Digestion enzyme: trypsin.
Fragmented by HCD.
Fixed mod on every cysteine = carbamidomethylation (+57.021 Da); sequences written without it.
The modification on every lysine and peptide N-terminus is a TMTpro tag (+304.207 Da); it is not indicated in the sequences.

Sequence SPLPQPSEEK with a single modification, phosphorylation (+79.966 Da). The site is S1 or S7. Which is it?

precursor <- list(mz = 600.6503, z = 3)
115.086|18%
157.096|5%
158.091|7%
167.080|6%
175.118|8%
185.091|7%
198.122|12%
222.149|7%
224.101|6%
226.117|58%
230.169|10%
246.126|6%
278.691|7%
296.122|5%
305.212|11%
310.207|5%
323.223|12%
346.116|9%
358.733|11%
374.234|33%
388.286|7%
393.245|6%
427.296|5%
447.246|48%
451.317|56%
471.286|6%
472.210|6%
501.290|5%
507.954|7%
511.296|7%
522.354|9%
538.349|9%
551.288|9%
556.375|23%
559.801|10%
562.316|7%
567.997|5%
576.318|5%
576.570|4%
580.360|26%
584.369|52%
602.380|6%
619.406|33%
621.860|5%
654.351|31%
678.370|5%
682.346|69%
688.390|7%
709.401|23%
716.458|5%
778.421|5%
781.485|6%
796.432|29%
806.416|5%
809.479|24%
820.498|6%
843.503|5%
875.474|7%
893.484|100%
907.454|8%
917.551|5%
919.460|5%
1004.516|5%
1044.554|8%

Placement on S1 fits y5++ at 447.246, b3 at 682.346 and y5 at 893.484; placement on S7 does not. Position of the modification: S1. Written out: S(+79.97)PLPQPSEEK.

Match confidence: 0.99
Annotation: 451.317 is y1 | 580.360 is y2 | 709.401 is y3 | 796.432 is y4 | 893.484 is y5 | 447.246 is y5++ | 559.801 is y7++ | 472.210 is b1 | 682.346 is b3 | 907.454 is b5 | 1004.516 is b6 | 778.421 is y4-H2O | 875.474 is y5-H2O | 551.288 is y7-NH3++ | 471.286 is b2-H3PO4 | 584.369 is b3-H3PO4 | 809.479 is b5-H3PO4 | 654.351 is a3 | 157.096 is int. PS-CO | 167.080 is int. PS-H2O | 185.091 is int. PS | 198.122 is int. PQ-CO | 226.117 is int. PQ | 305.212 is intact tag